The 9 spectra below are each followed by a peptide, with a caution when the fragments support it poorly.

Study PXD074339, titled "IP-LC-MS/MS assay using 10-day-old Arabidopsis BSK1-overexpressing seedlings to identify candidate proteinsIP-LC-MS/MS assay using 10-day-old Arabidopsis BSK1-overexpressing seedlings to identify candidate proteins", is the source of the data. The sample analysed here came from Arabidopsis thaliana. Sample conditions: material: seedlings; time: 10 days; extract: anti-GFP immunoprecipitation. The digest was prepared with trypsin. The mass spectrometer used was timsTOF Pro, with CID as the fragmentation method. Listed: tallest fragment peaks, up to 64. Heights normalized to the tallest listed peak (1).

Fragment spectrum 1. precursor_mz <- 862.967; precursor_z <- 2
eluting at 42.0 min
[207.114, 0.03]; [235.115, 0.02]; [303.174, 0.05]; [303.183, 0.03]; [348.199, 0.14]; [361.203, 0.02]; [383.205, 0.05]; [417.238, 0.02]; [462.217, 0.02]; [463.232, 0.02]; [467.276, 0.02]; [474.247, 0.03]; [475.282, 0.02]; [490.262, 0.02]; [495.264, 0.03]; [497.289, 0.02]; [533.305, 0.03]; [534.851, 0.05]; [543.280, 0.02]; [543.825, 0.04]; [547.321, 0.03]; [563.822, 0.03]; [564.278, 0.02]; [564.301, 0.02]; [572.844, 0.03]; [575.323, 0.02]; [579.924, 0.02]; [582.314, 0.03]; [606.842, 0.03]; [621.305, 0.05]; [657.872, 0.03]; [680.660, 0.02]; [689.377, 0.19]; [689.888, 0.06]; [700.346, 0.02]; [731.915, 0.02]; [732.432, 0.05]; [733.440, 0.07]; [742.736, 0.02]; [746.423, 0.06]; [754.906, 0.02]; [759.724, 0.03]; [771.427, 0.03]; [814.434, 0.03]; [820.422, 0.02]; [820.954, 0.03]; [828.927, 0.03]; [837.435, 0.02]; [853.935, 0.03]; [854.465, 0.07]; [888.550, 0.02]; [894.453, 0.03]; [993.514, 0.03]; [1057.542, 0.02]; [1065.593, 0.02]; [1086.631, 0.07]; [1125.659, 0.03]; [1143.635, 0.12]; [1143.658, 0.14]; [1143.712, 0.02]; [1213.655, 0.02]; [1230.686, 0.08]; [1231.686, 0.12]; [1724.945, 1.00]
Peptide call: SFIFSGPTGVGKSELAK (90%)
Fragment annotation: 1724.945 is prec, 689.377 is y14(2+), 348.199 is b3, 1143.635 is y12, 1230.686 is y13, 1086.631 is y11, 854.465 is prec-NH3(2+), 732.432 is y7, 621.305 is b6-H2O, 543.825 is y11(2+), 547.321 is y5, 606.842 is y13-H2O(2+), 1125.659 is y12-H2O, 563.822 is y12-NH3(2+), 894.453 is b9, 207.114 is a2, 495.264 is b4, 993.514 is b10, 235.115 is b2, 1213.655 is y13-NH3, 564.278 is b5-H2O, 837.435 is b8

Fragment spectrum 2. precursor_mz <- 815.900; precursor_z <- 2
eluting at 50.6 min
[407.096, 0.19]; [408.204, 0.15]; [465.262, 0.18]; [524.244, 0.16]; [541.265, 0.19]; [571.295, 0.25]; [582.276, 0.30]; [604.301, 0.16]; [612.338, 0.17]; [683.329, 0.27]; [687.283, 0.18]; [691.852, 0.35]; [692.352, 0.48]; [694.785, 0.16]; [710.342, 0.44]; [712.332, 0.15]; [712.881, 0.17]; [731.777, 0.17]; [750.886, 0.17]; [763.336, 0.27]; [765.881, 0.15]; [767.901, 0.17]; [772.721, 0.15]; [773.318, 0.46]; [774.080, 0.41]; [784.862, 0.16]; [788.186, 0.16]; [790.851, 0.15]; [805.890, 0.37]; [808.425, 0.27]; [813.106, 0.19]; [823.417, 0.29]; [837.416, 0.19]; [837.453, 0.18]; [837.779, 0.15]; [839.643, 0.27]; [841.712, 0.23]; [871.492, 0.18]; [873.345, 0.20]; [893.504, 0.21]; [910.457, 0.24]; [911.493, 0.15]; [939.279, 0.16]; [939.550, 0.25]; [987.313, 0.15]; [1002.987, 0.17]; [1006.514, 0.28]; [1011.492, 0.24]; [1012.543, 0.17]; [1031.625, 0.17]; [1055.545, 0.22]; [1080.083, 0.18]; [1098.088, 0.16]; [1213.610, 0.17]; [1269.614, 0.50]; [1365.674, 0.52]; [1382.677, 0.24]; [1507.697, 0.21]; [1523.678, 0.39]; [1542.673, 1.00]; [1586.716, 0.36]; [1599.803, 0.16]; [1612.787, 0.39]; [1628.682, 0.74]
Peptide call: TFIGNSTSIQEMFR (99%)
Fragment annotation: 1365.674 is y12-NH3, 1269.614 is y11, 692.352 is y12(2+) isotope, 710.342 is y5, 691.852 is y12(2+), 582.276 is y4, 823.417 is y6, 683.329 is y12-NH3(2+), 910.457 is y7, 1011.492 is y8, 1382.677 is y12, 541.265 is y9-NH3(2+)

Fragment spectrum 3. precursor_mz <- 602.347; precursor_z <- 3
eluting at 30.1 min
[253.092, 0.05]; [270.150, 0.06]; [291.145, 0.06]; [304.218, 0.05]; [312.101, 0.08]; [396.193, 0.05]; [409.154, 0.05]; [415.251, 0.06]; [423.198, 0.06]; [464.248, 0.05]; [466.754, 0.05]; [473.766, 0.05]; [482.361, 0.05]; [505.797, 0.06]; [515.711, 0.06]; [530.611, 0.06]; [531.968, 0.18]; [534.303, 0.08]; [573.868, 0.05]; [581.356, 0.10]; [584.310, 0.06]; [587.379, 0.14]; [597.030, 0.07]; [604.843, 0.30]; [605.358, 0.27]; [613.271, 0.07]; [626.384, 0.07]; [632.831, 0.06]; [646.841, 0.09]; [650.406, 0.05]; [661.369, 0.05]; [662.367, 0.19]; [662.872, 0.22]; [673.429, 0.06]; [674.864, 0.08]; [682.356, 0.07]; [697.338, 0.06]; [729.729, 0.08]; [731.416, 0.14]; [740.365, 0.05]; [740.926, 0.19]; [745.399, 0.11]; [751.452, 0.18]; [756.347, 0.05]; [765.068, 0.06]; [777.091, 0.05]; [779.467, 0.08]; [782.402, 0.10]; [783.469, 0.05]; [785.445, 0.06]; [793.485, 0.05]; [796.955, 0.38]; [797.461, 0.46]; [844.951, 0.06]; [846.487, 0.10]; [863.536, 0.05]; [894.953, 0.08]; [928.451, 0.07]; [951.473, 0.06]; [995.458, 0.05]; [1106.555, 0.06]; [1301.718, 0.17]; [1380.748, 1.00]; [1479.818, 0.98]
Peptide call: LVIVGDGGTGK(+57.02)TTFVKR (70%) or another sequence or form (30%)
Fragment annotation: 1380.748 is y13, 1479.818 is y14, 797.461 is y15(2+) isotope, 796.955 is y15(2+), 604.843 is y11(2+), 662.872 is y12(2+) isotope, 662.367 is y12(2+), 751.452 is y6, 731.416 is y14-H2O(2+), 846.487 is y16(2+), 682.356 is y13-NH3(2+), 650.406 is y5

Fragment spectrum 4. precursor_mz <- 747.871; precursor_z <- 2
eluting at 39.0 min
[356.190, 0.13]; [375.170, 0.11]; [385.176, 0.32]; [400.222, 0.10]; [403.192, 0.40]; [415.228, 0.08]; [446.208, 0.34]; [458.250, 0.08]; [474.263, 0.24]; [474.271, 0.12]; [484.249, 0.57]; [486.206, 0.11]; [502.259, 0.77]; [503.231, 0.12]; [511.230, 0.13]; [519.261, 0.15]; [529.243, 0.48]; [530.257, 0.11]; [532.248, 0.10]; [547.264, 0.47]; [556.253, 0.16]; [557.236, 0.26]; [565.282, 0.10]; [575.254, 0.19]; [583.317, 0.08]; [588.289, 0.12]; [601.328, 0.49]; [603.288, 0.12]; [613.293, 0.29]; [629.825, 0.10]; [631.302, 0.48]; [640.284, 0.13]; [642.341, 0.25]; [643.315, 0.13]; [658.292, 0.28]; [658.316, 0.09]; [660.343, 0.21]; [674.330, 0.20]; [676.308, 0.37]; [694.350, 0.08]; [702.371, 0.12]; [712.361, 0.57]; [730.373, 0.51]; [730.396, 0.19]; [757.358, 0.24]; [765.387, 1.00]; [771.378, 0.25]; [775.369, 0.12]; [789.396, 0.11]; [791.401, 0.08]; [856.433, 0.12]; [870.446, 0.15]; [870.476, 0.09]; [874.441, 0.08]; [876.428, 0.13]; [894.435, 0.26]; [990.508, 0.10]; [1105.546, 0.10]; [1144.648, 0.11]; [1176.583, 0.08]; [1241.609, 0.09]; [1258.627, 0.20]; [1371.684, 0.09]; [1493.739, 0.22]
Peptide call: VSDTVVEPYNATLS (60%) or another sequence or form (40%)
Fragment annotation: 765.387 is y7, 502.259 is b5, 712.361 is b7-H2O, 484.249 is b5-H2O, 730.373 is b7, 601.328 is b6, 403.192 is b4, 446.208 is int PYNA, 385.176 is b4-H2O, 894.435 is y8, 474.263 is a5, 660.343 is int PYNATL, 876.428 is y8-H2O, 375.170 is int PYN, 400.222 is int NATL, 415.228 is int DTVV, 583.317 is b6-H2O

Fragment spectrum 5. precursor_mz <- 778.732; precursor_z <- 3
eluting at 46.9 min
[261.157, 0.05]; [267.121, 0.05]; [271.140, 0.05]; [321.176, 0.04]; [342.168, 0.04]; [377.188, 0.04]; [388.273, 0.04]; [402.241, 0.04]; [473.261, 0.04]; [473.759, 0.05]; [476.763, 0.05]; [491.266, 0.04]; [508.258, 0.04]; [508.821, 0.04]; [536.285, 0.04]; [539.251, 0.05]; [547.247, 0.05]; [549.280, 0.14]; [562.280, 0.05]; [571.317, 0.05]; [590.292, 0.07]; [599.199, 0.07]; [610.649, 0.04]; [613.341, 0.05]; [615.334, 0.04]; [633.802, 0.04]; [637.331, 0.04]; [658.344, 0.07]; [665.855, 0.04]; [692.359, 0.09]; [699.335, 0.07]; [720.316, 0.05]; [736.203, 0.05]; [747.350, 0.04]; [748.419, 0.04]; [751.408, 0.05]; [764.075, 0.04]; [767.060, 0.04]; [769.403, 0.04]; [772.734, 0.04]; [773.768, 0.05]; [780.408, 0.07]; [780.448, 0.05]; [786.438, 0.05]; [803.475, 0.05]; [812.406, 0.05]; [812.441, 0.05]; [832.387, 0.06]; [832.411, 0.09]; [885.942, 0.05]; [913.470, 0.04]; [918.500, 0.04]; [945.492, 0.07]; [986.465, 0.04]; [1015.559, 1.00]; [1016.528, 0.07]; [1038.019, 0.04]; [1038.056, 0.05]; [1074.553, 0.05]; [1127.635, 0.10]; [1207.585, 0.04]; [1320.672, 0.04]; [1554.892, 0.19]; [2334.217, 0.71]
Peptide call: LFTFHADIC(+57.02)TLPDTEK(+57.02)QIK (50%) or LFTFHADIC(+57.02)TLPDTE(+57.02)KQIK (20%) or another sequence or form (30%)
The fragments leave the site open.
Fragment annotation for the first candidate: 1015.559 is y8, 2334.217 is prec, 945.492 is b8, 832.387 is b7, 261.157 is b2, 803.475 is y6, 786.438 is y6-NH3, 402.241 is y6(2+), 913.470 is y15(2+), 918.500 is y7, 615.334 is y10(2+), 1038.019 is b17(2+), 772.734 is prec-H2O(3+), 491.266 is b4-H2O

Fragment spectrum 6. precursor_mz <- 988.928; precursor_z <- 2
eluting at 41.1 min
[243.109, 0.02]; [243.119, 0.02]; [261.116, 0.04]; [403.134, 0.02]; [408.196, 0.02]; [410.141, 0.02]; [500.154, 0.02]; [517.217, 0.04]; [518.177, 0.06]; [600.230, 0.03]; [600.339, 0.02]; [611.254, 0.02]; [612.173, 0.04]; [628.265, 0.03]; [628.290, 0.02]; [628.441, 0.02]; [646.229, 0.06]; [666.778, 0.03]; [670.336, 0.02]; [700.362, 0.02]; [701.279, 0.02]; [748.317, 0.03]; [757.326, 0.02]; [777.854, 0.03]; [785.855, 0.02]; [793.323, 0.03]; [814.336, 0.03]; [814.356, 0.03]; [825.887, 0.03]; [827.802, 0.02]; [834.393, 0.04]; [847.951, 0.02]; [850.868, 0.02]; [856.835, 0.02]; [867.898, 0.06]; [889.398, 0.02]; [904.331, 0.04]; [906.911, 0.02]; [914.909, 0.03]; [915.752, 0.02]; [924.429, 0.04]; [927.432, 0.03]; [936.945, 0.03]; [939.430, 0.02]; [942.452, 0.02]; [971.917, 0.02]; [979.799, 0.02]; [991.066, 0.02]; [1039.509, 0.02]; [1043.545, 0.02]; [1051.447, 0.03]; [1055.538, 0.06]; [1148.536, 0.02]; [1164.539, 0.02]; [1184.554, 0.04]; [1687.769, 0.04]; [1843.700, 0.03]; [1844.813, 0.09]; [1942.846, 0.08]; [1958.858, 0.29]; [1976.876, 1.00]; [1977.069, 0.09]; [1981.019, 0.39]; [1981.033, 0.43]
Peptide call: QNC(+57.02)DQFEKLGEYGFQN (90%)
Fragment annotation: 1844.813 is b15, 646.229 is b5, 1184.554 is y10, 261.116 is y2, 904.331 is b7-H2O, 814.336 is y7, 666.778 is b11-NH3(2+), 748.317 is b12-NH3(2+), 927.432 is y8, 628.265 is y5, 500.154 is b4-H2O, 243.109 is b2, 403.134 is b3, 611.254 is y5-NH3, 757.326 is y6

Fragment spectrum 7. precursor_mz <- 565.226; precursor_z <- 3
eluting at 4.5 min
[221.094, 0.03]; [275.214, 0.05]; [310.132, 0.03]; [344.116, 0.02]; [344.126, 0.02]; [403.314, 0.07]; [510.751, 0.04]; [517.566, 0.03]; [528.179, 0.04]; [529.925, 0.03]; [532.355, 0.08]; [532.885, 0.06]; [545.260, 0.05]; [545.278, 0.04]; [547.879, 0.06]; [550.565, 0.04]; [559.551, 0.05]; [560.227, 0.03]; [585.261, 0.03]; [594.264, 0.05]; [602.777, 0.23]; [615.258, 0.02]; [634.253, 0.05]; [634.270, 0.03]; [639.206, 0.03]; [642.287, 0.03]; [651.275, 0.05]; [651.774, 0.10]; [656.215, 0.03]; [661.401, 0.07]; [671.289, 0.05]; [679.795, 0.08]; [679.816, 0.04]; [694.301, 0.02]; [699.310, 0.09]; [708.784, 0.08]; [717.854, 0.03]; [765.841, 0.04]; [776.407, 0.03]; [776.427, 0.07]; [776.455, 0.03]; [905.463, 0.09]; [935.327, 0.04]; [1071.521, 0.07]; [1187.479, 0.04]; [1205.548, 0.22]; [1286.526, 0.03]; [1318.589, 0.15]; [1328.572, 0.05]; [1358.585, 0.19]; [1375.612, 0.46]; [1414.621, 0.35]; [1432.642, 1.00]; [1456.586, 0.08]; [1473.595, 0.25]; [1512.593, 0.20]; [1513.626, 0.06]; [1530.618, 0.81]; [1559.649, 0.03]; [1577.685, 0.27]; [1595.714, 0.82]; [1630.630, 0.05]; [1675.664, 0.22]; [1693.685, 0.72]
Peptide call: YGGNDS(+79.97)DEDEEKKK (99%)
Fragment annotation: 1432.642 is y13-H3PO4, 1530.618 is y13, 1693.685 is prec, 1375.612 is y12-H3PO4, 1473.595 is y12, 602.777 is y10-H3PO4(2+), 1512.593 is y13-H2O, 1318.589 is y11-H3PO4, 651.774 is y10(2+), 905.463 is y7, 1456.586 is y12-NH3, 532.355 is y4, 708.784 is y11(2+), 661.401 is y5, 403.314 is y3, 275.214 is y2, 559.551 is prec-NH3(3+), 545.260 is y9-H3PO4(2+), 1187.479 is y9, 510.751 is y8(2+), 935.327 is b9-H3PO4, 221.094 is b2, 776.407 is y6, 344.126 is int GGND

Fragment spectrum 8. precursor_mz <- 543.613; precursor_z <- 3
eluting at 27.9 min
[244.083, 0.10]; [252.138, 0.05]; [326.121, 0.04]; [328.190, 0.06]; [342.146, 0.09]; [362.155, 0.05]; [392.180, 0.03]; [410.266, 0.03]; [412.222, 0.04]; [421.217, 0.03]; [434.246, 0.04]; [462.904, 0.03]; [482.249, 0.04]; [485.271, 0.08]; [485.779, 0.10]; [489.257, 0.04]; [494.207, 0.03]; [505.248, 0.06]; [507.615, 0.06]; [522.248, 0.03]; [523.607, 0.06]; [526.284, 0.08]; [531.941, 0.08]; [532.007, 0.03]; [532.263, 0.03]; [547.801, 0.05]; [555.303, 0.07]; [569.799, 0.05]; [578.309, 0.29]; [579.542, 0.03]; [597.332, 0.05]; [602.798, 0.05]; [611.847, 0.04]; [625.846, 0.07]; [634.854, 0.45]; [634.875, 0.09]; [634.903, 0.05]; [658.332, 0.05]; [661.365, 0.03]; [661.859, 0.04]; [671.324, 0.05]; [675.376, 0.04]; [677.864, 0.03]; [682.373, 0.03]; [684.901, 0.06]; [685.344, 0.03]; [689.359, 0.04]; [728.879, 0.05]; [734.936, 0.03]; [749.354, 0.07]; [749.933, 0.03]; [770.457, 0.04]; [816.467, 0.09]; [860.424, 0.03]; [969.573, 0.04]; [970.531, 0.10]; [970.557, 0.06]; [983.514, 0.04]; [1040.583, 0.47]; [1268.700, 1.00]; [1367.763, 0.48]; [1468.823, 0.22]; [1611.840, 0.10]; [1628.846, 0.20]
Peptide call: C(+57.02)TVIDAPGHRDFIK (85%) or another sequence or form (15%)
Fragment annotation: 1268.700 is y11, 1367.763 is y12, 1040.583 is y9, 634.854 is y11(2+), 578.309 is y10(2+), 1468.823 is y13, 1628.846 is prec, 244.083 is b2-H2O, 485.271 is y8(2+), 625.846 is y11-H2O(2+), 569.799 is y10-NH3(2+), 602.798 is b11-H2O(2+), 675.376 is y12-H2O(2+)

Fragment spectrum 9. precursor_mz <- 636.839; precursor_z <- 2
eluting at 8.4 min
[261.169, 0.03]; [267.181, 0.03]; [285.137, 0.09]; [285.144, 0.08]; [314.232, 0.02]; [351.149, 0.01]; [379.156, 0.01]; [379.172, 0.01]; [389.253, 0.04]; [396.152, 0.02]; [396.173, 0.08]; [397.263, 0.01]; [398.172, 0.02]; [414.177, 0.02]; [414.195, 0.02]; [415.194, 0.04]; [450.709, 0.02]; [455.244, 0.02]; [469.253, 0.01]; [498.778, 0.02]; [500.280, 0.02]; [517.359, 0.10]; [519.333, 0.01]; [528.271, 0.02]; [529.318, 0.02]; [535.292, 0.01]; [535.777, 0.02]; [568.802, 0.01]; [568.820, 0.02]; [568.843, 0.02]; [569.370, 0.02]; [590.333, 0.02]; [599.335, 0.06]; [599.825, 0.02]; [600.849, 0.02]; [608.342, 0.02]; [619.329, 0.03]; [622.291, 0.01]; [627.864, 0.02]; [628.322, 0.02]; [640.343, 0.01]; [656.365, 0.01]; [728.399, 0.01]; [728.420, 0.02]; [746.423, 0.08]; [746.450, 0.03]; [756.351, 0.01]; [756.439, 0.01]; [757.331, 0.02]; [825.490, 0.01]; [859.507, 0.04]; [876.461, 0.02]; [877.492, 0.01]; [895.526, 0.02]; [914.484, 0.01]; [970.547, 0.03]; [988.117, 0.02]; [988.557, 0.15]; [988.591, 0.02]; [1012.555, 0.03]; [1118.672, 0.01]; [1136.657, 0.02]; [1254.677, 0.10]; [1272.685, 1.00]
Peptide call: HFEIGGDKK(+57.02)GK (35%) or another sequence or form (65%)
Fragment annotation: 1272.685 is prec, 988.557 is y9, 285.137 is b2, 746.423 is y7, 396.173 is b3-H2O, 389.253 is y3, 859.507 is y8, 970.547 is y9-H2O, 414.177 is b3